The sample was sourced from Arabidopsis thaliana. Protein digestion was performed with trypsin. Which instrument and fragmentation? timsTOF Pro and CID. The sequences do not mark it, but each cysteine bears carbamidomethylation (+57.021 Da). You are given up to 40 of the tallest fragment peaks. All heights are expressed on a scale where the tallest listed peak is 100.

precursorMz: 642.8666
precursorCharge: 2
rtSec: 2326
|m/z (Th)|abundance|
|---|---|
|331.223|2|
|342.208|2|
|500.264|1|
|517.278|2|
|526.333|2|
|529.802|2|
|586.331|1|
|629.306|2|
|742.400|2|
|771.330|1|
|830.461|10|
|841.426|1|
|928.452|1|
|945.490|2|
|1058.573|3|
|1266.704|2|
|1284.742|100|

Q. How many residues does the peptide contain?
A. 11 residues in total.

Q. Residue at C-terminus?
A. Arginine, written R.

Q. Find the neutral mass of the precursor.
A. Computed: 1283.719 Da. Method: (m/z − 1.00728) × 2.

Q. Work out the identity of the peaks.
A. 331.223 y2, 830.461 y7, 945.490 y8, 1058.573 y9, 586.331 y10^2, 526.333 b5, 500.264 y4-NH3, 629.306 y5-NH3, 742.400 y6-NH3, 928.452 y8-NH3, 1284.742 precursor

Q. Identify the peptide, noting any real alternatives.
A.
1. LLLDAIEGERR	99%

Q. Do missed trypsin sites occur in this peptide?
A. Cleavage was missed after R10, for a total of 1.

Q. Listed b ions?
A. b5.

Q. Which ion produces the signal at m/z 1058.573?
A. That's y9 at m/z 1058.573, in other words the last 9 residues (LDAIEGERR), charge 1+.